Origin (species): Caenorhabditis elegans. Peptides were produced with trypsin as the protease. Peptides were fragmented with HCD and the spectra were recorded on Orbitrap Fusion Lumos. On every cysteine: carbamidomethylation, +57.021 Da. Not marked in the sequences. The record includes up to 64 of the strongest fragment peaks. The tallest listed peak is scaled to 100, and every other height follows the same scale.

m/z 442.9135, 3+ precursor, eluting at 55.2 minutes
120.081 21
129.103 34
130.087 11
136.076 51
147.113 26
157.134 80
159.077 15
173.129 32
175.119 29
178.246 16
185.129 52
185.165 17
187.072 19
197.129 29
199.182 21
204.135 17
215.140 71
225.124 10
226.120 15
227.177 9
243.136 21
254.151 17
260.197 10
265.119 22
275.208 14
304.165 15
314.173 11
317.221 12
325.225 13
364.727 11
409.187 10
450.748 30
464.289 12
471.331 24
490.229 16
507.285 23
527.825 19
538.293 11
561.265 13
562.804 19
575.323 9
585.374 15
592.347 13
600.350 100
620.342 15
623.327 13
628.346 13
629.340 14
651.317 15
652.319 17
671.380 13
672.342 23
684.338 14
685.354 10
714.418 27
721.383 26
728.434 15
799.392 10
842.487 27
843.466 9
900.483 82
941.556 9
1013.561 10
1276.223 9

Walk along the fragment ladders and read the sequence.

The precursor at m/z 442.9135 with charge 3+ has a neutral mass of 1325.719 Da.

y ladder as read from the C-terminus, with water plus a proton (19.018) as the base:
y1 147.113: +128.095 = K
y2 275.208: +128.095 = K
y4 471.331: +196.123 = tentatively P + V, order unknown
y5 585.374: +114.043 = N
y6 714.418: +129.044 = E
y7 843.466: +129.048 = E
y8 900.483: +57.017 = G
y9 1013.561: +113.078 = L/I
Mass difference, last y ion to MH+: 313.16 = unidentified residues

The b series goes from the N-terminus, and its starting value is a proton (1.007):
b2 185.129: +184.122 = tentatively A + L/I, order unknown
b3 314.173: +129.044 = E

What the steps support is <gap 184.122>ELGEEN<gap 196.123>KK; they leave the rest open. Leu and Ile weigh the same, so both are written L.

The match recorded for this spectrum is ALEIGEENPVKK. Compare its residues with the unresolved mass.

The gap of 184.122 is AL, calculated 184.121.
The gap of 196.123 is PV, calculated 196.121.
The peptide's calculated mass is 1325.719 Da.

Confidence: 0.99
Fragment ions: 129.103: y1-H2O+ | 130.087: y1-NH3+ | 147.113: y1+ | 157.134: a2+ | 185.129: b2+ | 275.208: y2+ | 314.173: b3+ | 325.225: internal-PVK | 450.748: y8++ | 471.331: y4+ | 507.285: y9++ | 562.804: y10-H2O++ | 585.374: y5+ | 628.346: y11++ | 714.418: y6+ | 843.466: y7+ | 900.483: y8+ | 1013.561: y9+